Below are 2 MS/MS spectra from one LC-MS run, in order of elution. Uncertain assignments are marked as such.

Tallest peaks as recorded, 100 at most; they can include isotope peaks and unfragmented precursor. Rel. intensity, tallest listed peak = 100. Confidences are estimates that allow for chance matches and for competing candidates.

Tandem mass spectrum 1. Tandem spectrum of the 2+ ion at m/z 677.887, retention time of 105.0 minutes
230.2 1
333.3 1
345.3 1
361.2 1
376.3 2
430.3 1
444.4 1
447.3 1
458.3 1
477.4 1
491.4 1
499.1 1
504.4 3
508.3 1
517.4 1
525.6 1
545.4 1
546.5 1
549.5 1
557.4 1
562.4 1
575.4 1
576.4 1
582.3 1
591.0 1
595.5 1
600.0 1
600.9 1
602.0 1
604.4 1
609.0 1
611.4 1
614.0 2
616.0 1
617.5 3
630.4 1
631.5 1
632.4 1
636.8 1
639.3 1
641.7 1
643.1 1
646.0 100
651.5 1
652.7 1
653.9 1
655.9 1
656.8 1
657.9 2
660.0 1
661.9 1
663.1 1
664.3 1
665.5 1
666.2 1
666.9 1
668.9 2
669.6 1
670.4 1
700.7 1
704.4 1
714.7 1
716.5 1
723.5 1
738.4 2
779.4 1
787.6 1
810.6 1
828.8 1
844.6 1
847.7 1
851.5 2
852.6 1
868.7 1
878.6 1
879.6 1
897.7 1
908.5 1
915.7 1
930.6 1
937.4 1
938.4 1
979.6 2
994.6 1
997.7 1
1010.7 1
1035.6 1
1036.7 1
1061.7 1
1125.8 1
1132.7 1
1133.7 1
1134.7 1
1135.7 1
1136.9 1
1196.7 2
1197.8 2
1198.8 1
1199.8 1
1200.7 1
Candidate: (tmt)-MM(ox)MVLGAK(tmt) - 65%; alternatively (tmt)-MMM(ox)VLGAK(tmt) - 10%; alternatively (tmt)-M(ox)MMVLGAK(tmt) - 10%
Too few site-determining ions to place the modification firmly.
Organism: Homo sapiens
Measured neutral mass: 1353.759 Da
Fragment ions under the best match: 504.4 (y3); 617.5 (y4)

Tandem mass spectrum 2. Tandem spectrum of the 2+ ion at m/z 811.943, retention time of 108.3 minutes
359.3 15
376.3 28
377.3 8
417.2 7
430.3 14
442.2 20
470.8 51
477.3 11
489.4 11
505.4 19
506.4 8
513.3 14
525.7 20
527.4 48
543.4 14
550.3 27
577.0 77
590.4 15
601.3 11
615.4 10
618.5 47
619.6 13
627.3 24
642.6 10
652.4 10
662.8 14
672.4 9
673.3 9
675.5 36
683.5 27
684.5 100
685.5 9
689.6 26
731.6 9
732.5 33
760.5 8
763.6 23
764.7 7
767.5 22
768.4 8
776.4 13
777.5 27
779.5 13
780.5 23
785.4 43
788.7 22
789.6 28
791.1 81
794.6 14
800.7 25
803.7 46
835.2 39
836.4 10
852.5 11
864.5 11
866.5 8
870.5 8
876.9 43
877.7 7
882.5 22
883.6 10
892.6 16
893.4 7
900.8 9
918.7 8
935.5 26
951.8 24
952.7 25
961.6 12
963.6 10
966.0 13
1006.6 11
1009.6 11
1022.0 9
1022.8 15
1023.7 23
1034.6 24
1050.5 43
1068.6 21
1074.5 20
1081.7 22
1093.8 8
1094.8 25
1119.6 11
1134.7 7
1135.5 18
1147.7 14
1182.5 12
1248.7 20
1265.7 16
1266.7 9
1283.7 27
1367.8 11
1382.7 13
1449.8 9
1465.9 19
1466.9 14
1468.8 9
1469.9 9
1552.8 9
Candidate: not identified
Measured neutral mass: 1621.871 Da

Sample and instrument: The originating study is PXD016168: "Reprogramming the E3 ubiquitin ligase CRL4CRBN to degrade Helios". The biological material was derived from Homo sapiens. Recorded for this sample: run type: fraction series; strain: Jurkat; material: cells; health: T-cell acute lymphoblastic leukemia cell line; time: 4 hours; tmt channels: vehicle (DMSO) x3, ALV1 1 µM, ALV2 1 µM; fraction: 18. The enzyme used for digestion was trypsin. Instrument used: Orbitrap Fusion Lumos. Fragmentation used: CID. Fragment tolerance: 0.5 m/z.